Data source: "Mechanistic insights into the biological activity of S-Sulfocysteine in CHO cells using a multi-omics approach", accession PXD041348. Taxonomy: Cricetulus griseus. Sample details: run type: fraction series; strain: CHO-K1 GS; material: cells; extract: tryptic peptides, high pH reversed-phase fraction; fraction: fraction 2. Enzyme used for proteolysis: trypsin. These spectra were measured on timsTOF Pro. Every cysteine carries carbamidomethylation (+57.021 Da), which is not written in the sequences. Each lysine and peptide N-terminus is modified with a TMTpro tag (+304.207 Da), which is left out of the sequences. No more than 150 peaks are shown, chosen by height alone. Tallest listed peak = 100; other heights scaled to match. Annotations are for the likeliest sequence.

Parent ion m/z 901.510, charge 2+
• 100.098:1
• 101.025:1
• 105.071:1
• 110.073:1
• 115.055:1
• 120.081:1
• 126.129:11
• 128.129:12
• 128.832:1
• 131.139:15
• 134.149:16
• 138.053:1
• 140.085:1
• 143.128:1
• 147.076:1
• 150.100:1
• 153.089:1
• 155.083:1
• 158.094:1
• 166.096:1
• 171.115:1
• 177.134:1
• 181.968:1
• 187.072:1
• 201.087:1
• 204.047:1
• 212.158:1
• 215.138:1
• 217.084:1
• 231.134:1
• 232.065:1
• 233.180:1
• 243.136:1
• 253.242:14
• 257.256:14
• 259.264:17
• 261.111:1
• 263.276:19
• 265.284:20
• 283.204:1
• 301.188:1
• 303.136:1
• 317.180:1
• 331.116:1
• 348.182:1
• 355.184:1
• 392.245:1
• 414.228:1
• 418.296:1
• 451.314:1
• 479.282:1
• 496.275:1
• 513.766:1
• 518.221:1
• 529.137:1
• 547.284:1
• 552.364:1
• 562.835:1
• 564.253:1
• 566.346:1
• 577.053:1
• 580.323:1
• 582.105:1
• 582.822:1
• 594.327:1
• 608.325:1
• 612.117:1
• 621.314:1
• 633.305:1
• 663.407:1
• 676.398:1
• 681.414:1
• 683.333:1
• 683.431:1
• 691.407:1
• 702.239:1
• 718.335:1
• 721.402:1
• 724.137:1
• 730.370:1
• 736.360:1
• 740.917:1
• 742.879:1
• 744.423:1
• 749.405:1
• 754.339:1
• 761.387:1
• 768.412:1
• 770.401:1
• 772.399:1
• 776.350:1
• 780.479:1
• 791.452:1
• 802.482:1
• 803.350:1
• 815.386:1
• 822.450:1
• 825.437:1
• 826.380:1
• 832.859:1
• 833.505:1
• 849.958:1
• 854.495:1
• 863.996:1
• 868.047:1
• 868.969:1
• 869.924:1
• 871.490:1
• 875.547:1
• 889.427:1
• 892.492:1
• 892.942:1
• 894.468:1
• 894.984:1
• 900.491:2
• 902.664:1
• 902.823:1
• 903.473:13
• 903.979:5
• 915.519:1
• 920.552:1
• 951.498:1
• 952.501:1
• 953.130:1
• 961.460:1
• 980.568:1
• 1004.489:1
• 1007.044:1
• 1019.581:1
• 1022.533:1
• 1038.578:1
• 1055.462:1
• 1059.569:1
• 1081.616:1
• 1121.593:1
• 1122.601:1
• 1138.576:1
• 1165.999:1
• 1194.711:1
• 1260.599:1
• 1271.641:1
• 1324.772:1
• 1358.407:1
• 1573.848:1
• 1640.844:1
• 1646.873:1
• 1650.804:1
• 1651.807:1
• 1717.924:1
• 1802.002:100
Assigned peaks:
- 451.314: y(1)
- 552.364: y(2)
- 681.414: y(3)
- 780.479: y(4)
- 980.568: y(6)
- 1081.616: y(7)
- 1194.711: y(8)
- 392.245: b(1)
- 479.282: b(2)
- 608.325: b(3)
- 721.402: b(4)
- 822.450: b(5)
- 951.498: b(6)
- 1022.533: b(7)
- 1121.593: b(8)
- 663.407: y(3)-H2O
- 833.505: y(5)-H2O
- 580.323: a(3)
- 892.492: precursor-H2O²⁺
- 1802.002: precursor
- 126.129: reporter ion
- 128.129: reporter ion
- 131.139: reporter ion
- 134.149: reporter ion
- 952.501: b(6) M+1
Top candidate: SSELTEAVETK (fairly high, 90%)
Theoretical neutral mass: 1800.9966 Da
Share of listed intensity explained: 54%